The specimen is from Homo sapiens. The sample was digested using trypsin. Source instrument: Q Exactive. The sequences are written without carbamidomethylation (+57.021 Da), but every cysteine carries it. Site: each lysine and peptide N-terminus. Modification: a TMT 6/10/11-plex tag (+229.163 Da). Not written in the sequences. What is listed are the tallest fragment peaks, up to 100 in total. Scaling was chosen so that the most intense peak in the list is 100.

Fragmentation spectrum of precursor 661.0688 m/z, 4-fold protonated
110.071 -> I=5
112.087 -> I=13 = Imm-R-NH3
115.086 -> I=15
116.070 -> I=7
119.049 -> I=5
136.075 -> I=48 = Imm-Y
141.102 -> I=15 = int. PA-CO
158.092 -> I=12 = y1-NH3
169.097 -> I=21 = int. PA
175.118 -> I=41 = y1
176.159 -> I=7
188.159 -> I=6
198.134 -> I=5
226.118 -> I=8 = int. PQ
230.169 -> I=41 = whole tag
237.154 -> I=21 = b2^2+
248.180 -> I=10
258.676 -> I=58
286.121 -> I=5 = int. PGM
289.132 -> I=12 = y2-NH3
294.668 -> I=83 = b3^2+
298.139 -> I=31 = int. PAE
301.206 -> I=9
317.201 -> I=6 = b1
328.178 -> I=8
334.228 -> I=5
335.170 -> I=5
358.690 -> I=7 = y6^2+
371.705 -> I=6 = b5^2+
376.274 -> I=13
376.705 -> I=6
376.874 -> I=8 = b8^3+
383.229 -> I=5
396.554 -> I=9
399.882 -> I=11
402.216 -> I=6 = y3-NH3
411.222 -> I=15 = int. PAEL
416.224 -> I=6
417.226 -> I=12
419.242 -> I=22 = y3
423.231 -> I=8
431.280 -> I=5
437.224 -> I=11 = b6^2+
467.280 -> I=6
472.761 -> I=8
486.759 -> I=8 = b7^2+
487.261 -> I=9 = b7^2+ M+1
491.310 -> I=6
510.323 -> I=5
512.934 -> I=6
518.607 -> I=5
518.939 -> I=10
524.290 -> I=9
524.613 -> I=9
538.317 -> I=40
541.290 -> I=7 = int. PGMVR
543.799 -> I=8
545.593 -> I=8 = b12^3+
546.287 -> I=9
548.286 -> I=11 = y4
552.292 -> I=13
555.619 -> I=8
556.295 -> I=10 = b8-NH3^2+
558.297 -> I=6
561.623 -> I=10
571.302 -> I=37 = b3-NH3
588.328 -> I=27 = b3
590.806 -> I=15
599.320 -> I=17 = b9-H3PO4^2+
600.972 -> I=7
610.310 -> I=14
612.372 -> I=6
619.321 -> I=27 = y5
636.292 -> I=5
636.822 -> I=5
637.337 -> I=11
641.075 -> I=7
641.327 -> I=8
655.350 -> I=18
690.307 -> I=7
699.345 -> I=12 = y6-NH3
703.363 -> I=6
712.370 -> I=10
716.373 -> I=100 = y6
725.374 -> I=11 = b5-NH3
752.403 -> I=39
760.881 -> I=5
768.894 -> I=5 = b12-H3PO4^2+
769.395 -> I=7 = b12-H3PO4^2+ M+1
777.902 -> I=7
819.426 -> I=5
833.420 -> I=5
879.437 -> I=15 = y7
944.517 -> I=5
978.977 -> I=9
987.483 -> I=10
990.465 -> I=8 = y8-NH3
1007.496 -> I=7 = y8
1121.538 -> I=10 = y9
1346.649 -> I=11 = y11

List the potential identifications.
  SRDPGMVRS[Phospho]PQNQYPAELMR	99%

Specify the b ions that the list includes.
b1, b2, b3, b5, b6, b7, b8 and b12.

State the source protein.
DNA replication licensing factor MCM7 (MCM7, P33993), residues 113 to 132.

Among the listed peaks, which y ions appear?
y1, y3, y4, y5, y6, y7, y8, y9 and y11.

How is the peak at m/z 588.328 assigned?
At m/z 588.328 the ion is b3, which denotes the first 3 residues (SRD), charge 1+.